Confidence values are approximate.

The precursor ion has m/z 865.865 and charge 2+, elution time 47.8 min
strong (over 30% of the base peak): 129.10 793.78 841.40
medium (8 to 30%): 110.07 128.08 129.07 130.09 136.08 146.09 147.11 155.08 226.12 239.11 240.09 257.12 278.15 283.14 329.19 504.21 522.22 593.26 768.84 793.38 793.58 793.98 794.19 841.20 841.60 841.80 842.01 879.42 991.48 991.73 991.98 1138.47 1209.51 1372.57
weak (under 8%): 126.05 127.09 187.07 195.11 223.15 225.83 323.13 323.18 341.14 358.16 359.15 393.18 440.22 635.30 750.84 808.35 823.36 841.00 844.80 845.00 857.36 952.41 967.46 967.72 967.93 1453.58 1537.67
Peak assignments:
147.11  y1
278.15  y2
393.18  y3
635.30  y5
823.36  y7
952.41  y8
1138.47  y10
1372.57  y12
750.84  y13++
808.35  y14++
359.15  b3
522.22  b4
593.26  b5
1209.51  b11
1453.58  b13
129.10  y1-H2O
130.09  y1-NH3
341.14  b3-H2O
504.21  b4-H2O
857.36  parent-NH3++
136.08  imm. Y
Peptide candidates: {"N[+0.9840]DKYAGEEGMIEDMK": "near certain"}
Modifications: deamidation on N1 | Cleavages seen: 12 of 14 | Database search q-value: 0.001 | Protein match: Protein polybromo-1 (PBRM1, Q86U86) | Residues: 577-591 | Organism: Homo sapiens | Residues whose order the peaks leave open: G6-E7, G9-M10

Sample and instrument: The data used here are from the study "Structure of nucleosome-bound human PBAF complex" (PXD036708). Biological source: Homo sapiens. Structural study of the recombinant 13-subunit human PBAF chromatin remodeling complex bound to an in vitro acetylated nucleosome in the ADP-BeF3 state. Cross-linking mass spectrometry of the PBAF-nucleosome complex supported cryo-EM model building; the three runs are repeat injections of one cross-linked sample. PBAF (expressed in Expi293F cells) mixed 1:1 with acetylated nucleosome plus ADP-BeF3, cross-linked with DSS, acetone precipitated, reduced, alkylated, trypsin digested, C18 desalted; EASY-nLC, Q Exactive DDA, pLink2 analysis. The protease used was trypsin. Fragmentation was carried out by HCD, with Q Exactive as the instrument.